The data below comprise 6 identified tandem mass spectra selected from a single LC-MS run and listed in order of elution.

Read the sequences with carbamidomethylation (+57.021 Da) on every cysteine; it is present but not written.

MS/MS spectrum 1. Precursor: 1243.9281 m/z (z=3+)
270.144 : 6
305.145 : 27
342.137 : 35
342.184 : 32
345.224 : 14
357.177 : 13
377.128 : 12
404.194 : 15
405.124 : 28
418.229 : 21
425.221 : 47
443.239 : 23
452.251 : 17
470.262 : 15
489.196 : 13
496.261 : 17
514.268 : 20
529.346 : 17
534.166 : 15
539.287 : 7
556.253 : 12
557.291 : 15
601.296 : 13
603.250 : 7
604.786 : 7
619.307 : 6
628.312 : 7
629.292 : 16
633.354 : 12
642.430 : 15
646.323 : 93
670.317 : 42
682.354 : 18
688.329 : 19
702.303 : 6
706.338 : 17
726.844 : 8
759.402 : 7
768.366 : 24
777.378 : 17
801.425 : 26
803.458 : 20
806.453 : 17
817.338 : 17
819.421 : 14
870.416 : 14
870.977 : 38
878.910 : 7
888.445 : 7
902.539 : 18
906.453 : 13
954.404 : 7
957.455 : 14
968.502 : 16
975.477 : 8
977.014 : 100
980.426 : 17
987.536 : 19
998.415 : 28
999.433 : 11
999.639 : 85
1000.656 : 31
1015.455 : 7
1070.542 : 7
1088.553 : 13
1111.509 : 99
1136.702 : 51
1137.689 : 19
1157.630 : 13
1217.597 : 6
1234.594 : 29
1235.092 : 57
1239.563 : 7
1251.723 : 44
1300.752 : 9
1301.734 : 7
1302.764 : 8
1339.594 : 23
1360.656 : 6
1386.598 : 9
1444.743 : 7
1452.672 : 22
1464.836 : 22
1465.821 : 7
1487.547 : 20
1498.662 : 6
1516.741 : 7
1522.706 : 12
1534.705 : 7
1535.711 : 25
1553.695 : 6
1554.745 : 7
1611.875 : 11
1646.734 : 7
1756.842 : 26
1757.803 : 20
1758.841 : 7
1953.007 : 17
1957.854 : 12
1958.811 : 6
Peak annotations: 305.145 (y3), 418.229 (y4), 646.323 (y6), 759.402 (y7), 888.445 (y8), 975.477 (y9), 1756.842 (y16), 878.910 (y16 2+), 706.338 (b7), 819.421 (b8), 906.453 (b9), 628.312 (y6-H2O), 629.292 (y6-NH3), 957.455 (y9-H2O), 870.416 (y16-NH3 2+), 270.144 (b3-H2O), 357.177 (b4-H2O), 470.262 (b5-H2O), 557.291 (b6-H2O), 688.329 (b7-H2O), 801.425 (b8-H2O), 1088.553 (b11-H2O), 1217.597 (b12-H2O), 1646.734 (b29-H2O 2+), 342.184 (int LPM), 404.194 (int QFQ), 514.268 (int PMLTA)
Candidate sequences:
* SLSSLSMISSIEWM[Oxidation]QFQPPAEHSYSELPMLTAN via the M+2 peak [0.85]

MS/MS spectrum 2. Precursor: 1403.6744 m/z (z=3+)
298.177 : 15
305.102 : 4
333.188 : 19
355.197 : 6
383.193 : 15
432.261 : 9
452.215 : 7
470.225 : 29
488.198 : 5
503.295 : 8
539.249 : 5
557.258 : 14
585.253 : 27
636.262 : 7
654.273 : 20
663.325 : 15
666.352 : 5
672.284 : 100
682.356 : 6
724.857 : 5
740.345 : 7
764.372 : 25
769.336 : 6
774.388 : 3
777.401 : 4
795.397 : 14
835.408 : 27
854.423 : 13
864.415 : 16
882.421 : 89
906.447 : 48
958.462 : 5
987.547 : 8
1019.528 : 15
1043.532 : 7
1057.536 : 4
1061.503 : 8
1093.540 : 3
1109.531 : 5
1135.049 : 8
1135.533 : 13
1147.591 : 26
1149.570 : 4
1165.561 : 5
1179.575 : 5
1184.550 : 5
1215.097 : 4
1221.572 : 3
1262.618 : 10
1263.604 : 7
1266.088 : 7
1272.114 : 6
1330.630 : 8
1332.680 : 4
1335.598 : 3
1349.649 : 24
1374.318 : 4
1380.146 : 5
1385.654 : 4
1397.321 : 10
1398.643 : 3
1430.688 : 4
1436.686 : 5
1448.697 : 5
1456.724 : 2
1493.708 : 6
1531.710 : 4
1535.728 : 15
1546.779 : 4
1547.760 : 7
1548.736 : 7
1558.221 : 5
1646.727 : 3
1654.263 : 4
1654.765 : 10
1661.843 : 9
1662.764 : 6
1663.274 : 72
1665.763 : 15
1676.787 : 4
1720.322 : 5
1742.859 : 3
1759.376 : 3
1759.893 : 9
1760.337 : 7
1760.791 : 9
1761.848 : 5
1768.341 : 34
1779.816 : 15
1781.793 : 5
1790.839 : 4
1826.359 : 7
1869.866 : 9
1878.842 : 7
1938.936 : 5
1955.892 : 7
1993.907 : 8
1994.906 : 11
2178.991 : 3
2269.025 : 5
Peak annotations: 333.188 (y3), 432.261 (y4), 503.295 (y5), 663.325 (y6), 764.372 (y7), 835.408 (y8), 906.447 (y9), 1019.528 (y10), 1147.591 (y11), 1262.618 (y12), 1349.649 (y13), 1535.728 (y14), 1779.816 (y16), 1878.842 (y17), 1993.907 (y18), 1061.503 (y19 2+), 2269.025 (y20), 1135.049 (y20 2+), 1184.550 (y21 2+), 1266.088 (y22 2+), 1330.630 (y23 2+), 1380.146 (y24 2+), 1436.686 (y25 2+), 1493.708 (y26 2+), 1663.274 (y29 2+), 1768.341 (y31 2+), 298.177 (b3), 355.197 (b4), 470.225 (b5), 557.258 (b6), 672.284 (b7), 769.336 (b8), 882.421 (b9), 1221.572 (b12), 1335.598 (b13), 1448.697 (b14), 1547.760 (b15), 1676.787 (b16), 1938.936 (b18), 1272.114 (b23 2+), 1646.727 (y15-H2O), 1548.736 (y27-H2O 2+), 1654.263 (y29-H2O 2+), 1654.765 (y29-NH3 2+), 1759.376 (y31-H2O 2+), 452.215 (b5-H2O), 539.249 (b6-H2O), 654.273 (b7-H2O), 864.415 (b9-H2O), 1430.688 (b14-H2O), 1263.604 (b23-NH3 2+), 854.423 (a9), 1397.321 (precursor-NH3 3+), 383.193 (int PLGD), 585.253 (int PLGDSD), 666.352 (int PNQNLV), 1994.906 (y18 13C)
Candidate sequences:
* SPLGDSDPIPNQNLVEYVFKDVDEWSDQIAATCAVTGR via the M+2 peak [0.98]

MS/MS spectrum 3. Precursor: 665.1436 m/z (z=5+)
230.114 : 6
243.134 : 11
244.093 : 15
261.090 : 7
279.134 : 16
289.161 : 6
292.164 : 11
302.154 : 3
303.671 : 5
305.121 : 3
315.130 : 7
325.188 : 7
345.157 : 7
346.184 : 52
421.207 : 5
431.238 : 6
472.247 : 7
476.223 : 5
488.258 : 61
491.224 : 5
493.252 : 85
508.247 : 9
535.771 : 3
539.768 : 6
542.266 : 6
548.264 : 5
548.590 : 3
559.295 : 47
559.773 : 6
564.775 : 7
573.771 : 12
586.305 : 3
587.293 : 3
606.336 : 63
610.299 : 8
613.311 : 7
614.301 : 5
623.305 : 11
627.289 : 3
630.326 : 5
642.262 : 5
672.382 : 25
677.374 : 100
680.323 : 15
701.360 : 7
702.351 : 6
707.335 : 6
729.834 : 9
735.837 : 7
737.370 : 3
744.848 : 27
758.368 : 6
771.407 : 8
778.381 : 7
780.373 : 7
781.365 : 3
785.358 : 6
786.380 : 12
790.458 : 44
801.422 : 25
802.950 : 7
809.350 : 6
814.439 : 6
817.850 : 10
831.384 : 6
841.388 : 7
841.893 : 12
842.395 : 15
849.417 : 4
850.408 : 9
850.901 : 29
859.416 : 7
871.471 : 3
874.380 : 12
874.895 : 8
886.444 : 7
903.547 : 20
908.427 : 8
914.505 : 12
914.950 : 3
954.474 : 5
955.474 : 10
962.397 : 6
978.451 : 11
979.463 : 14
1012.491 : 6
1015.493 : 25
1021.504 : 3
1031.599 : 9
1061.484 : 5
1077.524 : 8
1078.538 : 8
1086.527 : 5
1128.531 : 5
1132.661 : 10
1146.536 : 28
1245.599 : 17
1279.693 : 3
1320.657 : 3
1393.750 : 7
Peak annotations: 289.161 (y2), 346.184 (y3), 493.252 (y4), 606.336 (y5), 303.671 (y5 2+), 677.374 (y6), 790.458 (y7), 903.547 (y8), 1031.599 (y9), 1132.661 (y10), 1393.750 (y12), 886.444 (b8), 1015.493 (b9), 508.247 (b9 2+), 1146.536 (b10), 573.771 (b10 2+), 1245.599 (b11), 623.305 (b11 2+), 680.323 (b12 2+), 744.848 (b13 2+), 780.373 (b14 2+), 1021.504 (b19 2+), 476.223 (y4-NH3), 1128.531 (b10-H2O), 564.775 (b10-H2O 2+), 614.301 (b11-H2O 2+), 735.837 (b13-H2O 2+), 850.408 (b16-H2O 2+), 850.901 (b16-NH3 2+), 955.474 (b18-H2O 2+), 1012.491 (b19-H2O 2+), 1086.527 (b20-NH3 2+), 230.114 (int TQ), 243.134 (int EL), 244.093 (int NE), 261.090 (int EM), 315.130 (int NEA), 325.188 (int PIN), 345.157 (int MVN), 491.224 (int NFTQ), 701.360 (int PINFTQ)
Candidate sequences:
* LASEKELDEMVNEATGPINFTQLLALFGNR via the M+1 peak [0.98]

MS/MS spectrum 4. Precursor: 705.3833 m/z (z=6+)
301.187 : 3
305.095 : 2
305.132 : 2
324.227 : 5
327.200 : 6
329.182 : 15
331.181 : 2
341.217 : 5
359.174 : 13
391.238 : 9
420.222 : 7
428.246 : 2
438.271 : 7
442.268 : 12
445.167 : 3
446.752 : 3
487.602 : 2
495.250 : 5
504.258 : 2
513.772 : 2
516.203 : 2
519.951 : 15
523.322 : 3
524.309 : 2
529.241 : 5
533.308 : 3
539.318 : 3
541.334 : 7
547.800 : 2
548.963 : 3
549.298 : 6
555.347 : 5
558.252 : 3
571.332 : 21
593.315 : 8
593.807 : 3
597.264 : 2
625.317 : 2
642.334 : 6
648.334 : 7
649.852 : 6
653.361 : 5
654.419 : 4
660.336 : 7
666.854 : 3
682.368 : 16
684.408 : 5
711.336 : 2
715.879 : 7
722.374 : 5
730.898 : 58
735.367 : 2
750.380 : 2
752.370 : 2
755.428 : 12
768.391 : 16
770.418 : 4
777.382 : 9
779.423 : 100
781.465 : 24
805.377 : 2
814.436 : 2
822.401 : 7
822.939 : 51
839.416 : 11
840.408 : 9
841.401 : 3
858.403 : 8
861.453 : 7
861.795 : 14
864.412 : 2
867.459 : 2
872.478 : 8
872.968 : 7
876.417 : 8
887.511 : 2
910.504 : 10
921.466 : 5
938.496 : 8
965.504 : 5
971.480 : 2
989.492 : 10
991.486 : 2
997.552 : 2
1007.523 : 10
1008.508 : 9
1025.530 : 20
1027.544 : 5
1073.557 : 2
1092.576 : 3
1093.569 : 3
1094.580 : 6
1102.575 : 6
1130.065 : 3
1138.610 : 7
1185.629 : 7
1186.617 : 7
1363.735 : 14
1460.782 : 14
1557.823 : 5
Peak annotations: 301.187 (y3), 571.332 (y6), 684.408 (y7), 781.465 (y8), 391.238 (y8 2+), 910.504 (y9), 1025.530 (y10), 1138.610 (y11), 1363.735 (y13), 682.368 (y13 2+), 1460.782 (y14), 730.898 (y14 2+), 487.602 (y14 3+), 1557.823 (y15), 779.423 (y15 2+), 519.951 (y15 3+), 822.939 (y16 2+), 548.963 (y16 3+), 872.478 (y17 2+), 965.504 (y19 2+), 1130.065 (y22 2+), 1186.617 (y23 2+), 861.453 (y25 3+), 359.174 (b3), 660.336 (b6), 876.417 (b8), 989.492 (b9), 1102.575 (b10), 446.752 (y9-H2O 2+), 1007.523 (y10-H2O), 1008.508 (y10-NH3), 504.258 (y10-H2O 2+), 722.374 (y14-NH3 2+), 770.418 (y15-H2O 2+), 814.436 (y16-NH3 2+), 529.241 (b5-H2O), 642.334 (b6-H2O), 858.403 (b8-H2O), 971.480 (b9-H2O), 1185.629 (b11-H2O), 331.181 (a3), 324.227 (int PII), 327.200 (int NIV), 329.182 (int TLN), 341.217 (int LNI), 420.222 (int PPPQ), 438.271 (int PIIN), 442.268 (int ITLN), 445.167 (int NTND), 533.308 (int PPPQI), 539.318 (int PIINT), 648.334 (int PPPQID), 653.361 (int PIINTN), 549.298 (y16 3+ 13C), 861.795 (y25 3+ 13C)
Candidate sequences:
* NLMSTLSELITLNIVPIINTNDAVSPPPQIDEPIGGRPGK via the M+3 peak [0.95]

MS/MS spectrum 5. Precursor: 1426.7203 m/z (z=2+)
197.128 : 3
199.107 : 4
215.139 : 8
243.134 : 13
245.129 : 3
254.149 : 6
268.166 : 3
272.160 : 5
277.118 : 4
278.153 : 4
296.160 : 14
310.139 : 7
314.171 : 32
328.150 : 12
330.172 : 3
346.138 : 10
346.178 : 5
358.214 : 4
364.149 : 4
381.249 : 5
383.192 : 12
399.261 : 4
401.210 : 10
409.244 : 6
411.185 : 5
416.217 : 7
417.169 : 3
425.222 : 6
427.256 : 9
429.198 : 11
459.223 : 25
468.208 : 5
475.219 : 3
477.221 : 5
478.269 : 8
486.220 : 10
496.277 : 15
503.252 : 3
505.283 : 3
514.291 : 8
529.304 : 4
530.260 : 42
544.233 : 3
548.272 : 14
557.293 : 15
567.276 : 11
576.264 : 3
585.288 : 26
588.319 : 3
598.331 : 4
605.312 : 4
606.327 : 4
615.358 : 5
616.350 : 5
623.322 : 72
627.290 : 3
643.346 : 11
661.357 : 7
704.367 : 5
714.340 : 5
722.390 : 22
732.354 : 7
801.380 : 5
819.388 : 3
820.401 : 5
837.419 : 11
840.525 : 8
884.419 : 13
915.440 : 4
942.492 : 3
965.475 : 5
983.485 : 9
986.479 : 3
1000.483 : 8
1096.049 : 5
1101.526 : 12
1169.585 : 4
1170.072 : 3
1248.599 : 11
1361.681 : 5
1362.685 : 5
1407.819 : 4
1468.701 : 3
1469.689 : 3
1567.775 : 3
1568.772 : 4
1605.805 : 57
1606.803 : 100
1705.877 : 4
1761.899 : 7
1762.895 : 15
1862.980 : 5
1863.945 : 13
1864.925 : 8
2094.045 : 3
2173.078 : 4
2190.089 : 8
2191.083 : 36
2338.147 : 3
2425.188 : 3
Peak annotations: 278.153 (y2), 425.222 (y3), 623.322 (y5), 722.390 (y6), 837.419 (y7), 1000.483 (y8), 1101.526 (y9), 1248.599 (y10), 1361.681 (y11), 1605.805 (y13), 1761.899 (y15), 2190.089 (y19), 243.134 (b2), 314.171 (b3), 427.256 (b4), 514.291 (b5), 661.357 (b6), 605.312 (y5-H2O), 2173.078 (y19-NH3), 296.160 (b3-H2O), 409.244 (b4-H2O), 496.277 (b5-H2O), 643.346 (b6-H2O), 215.139 (a2), 399.261 (a4), 254.149 (int GVP), 272.160 (int ALS), 310.139 (int PTE-H2O), 328.150 (int PTE), 346.178 (int FPT), 358.214 (int PFL), 429.198 (int PTET), 475.219 (int FPTE), 477.221 (int PTFM), 486.220 (int PTETG), 505.283 (int PFLF), 585.288 (int PTETGV), 606.327 (int PFLFT), 1362.685 (y11 13C), 1606.803 (y13 13C), 1762.895 (y15 13C), 2191.083 (y19 13C)
Candidate sequences:
* EIALSFPTETGVPFLFTYDVPTFMK via the M+2 peak [0.99]

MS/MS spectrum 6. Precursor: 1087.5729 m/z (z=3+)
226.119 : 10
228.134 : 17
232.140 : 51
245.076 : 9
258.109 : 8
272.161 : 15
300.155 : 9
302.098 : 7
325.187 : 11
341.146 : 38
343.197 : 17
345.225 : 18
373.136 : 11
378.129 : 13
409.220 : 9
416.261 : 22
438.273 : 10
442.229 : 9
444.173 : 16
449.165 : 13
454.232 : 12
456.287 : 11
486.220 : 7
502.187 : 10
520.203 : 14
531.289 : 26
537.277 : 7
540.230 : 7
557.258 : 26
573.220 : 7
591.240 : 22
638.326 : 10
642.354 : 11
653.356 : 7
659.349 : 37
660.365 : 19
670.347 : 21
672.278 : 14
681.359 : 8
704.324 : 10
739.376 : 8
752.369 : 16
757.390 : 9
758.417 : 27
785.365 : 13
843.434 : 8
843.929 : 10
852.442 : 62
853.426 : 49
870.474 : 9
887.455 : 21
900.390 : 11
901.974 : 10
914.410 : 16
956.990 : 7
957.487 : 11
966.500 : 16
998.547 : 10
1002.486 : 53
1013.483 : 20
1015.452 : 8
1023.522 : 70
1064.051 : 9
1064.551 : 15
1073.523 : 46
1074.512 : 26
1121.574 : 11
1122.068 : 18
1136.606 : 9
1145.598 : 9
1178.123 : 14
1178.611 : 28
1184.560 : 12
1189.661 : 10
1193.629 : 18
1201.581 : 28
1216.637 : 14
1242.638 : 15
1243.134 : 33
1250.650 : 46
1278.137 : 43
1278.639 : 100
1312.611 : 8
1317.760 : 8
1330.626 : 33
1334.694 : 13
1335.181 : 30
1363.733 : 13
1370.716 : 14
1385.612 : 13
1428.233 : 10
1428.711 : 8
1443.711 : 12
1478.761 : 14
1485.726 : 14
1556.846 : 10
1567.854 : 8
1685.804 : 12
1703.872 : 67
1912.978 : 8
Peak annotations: 409.220 (y3), 537.277 (y4), 638.326 (y5), 752.369 (y6), 966.500 (y8), 1023.522 (y9), 1136.606 (y10), 1193.629 (y11), 1250.650 (y12), 1363.733 (y13), 1478.761 (y14), 1703.872 (y16), 852.442 (y16 2+), 901.974 (y17 2+), 272.161 (b3), 343.197 (b4), 456.287 (b5), 757.390 (b7), 870.474 (b8), 1145.598 (b11), 1216.637 (b12), 1556.846 (b15), 843.434 (y16-H2O 2+), 843.929 (y16-NH3 2+), 1912.978 (y18-H2O), 956.990 (y18-H2O 2+), 957.487 (y18-NH3 2+), 325.187 (b4-H2O), 438.273 (b5-H2O), 739.376 (b7-H2O), 228.134 (int LGG), 341.146 (int PQD), 454.232 (int PQDL)
Candidate sequences:
* SLAALWDLGAFALQVPQDLGGLGLTNTQYAR via the M+1 peak [0.98]

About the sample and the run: organism=Psylliodes chrysocephalus. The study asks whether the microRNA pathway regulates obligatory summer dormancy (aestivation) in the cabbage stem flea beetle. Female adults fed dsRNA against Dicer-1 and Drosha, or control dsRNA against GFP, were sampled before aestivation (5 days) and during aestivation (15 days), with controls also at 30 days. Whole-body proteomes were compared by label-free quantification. Conditions of this sample: material: whole body, adult females (pool of 4). Cleavage enzyme: trypsin. Acquired on Q Exactive with HCD.